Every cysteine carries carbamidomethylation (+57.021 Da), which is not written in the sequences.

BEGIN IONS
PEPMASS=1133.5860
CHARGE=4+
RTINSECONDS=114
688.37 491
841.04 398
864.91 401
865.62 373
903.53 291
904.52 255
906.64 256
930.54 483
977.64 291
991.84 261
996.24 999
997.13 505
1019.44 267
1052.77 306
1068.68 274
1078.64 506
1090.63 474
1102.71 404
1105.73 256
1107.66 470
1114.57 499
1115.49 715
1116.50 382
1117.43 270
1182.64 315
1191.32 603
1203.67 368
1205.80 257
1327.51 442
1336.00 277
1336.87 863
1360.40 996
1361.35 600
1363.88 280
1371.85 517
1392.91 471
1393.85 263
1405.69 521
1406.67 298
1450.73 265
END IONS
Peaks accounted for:
1182.64	y9
1336.87	y23++
1052.77	y27+++
1068.68	b17++
1327.51	b21++
Likeliest peptide: DDYM[Oxidation]IWAGNM[Oxidation]FLQELYLALFWASVAVGVLAFLIFRFLR (prob. 0.50)

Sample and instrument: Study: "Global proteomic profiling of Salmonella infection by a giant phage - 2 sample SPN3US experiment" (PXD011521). Cleaved with trypsin. The peptides were measured on LTQ Orbitrap Velos. Fragment masses are of low resolution, good to about 0.5 m/z.